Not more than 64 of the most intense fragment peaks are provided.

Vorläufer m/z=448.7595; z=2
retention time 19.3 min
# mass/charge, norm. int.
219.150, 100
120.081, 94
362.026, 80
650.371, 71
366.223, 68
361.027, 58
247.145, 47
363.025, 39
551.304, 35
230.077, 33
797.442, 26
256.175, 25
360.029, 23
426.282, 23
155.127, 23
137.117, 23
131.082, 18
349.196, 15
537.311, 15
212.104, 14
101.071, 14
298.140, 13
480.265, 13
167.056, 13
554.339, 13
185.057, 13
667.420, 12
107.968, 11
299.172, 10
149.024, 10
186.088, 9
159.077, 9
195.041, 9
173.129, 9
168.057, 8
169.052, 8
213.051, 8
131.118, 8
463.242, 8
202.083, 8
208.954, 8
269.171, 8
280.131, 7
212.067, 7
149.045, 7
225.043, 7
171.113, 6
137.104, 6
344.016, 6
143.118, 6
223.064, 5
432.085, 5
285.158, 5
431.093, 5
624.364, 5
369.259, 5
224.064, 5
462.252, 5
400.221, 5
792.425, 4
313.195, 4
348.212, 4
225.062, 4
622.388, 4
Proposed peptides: {"VFVANPNK(+8)": 0.99}
Chemical formula: C35[13C]6H65N9[15N]2O11 | Error: +4.2 ppm | Matched intensity: 50% | Backbone bonds with an ion: 7 of 7 | Protein's organism: Homo sapiens | Observed mass: 895.504 Da | Stretches of unproven order: none
Assigned peaks:
| m/z | ion |
|---|---|
| 120.081 | imm F |
| 137.117 | y1-H2O |
| 143.118 | internal VA-CO |
| 155.127 | y1 |
| 171.113 | internal VA |
| 186.088 | internal AN |
| 212.104 | internal NP |
| 219.150 | a2 |
| 247.145 | b2 |
| 269.171 | y2 |
| 285.158 | internal VAN |
| 348.212 | y3-H2O |
| 349.196 | y3-NH3 |
| 366.223 | y3 |
| 462.252 | y4-H2O |
| 463.242 | y4-NH3 |
| 480.265 | y4 |
| 551.304 | y5 |
| 650.371 | y6 |
| 797.442 | y7 |

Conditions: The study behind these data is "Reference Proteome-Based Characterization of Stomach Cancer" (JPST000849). Origin (species): Homo sapiens. Conditions of this sample: strain: MKN-74; material: cells; health: stomach cancer; fraction: fraction 7. The digestion used trypsin. MS2 spectra: HCD, acquired on Q Exactive.